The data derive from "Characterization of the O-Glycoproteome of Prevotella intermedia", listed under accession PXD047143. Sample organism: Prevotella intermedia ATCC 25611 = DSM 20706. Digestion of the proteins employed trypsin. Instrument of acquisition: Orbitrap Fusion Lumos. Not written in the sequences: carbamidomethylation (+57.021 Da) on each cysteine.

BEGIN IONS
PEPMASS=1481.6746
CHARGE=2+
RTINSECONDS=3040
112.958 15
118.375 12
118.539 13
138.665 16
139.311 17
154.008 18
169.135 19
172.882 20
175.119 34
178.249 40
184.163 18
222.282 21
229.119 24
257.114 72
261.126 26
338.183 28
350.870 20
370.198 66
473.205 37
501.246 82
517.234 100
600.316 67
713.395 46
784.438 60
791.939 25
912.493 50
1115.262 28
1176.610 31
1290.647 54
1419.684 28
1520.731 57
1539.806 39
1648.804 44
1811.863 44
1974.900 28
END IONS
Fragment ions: 175.119 y1 +R, 338.183 y2 +Y, 501.246 y3 +Y, 600.316 y4 +V, 713.395 y5 +L, 784.438 y6 +A, 912.493 y7 +Q, 1176.610 y9 +TY, 1290.647 y10 +N, 1419.684 y11 +E, 1520.731 y12 +T, 1648.804 y13 +Q, 1811.863 y14 +Y, 257.114 b2 +(+26)-TE, 370.198 b3 +I, 517.234 b4 +M(ox), 229.119 a2, 261.126 internal IM(ox)
Assignment: (+26)-TEIM(ox)PTEGSYYQTENTYQALVYYR 0.85
Modified residues: an acetaldehyde adduct on the N-terminus and oxidation on M4 | Bond coverage: 16 of 23